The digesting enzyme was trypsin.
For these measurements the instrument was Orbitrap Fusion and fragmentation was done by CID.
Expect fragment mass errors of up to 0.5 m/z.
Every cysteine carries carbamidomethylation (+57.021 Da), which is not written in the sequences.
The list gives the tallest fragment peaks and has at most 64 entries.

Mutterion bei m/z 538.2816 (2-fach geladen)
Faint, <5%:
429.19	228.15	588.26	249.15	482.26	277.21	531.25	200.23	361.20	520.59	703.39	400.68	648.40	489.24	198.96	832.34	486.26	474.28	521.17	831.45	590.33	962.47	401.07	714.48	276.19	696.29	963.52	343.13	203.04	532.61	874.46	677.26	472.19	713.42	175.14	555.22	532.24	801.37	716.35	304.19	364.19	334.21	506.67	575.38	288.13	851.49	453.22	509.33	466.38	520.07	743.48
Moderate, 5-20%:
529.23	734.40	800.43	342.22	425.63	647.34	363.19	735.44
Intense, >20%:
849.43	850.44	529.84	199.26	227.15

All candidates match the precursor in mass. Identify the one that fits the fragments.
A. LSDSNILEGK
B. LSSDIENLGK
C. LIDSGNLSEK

Choose C, LIDSGNLSEK. Matched b and y ions per candidate: 2 for A, 2 for B and 14 for C.

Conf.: confident, 99%
Ion assignments:
y3 363.19
y6 647.34
y7 734.40
y8 849.43
b2 227.15
b3 342.22
b4 429.19
b5 486.26
b8 800.43
y8-H2O 831.45
y8-NH3 832.34
a2 199.26
p-H2O²⁺ 529.23
y3 isotope 364.19
y6 isotope 648.40
y7 isotope 735.44
b8 isotope 801.37
y8 isotope 850.44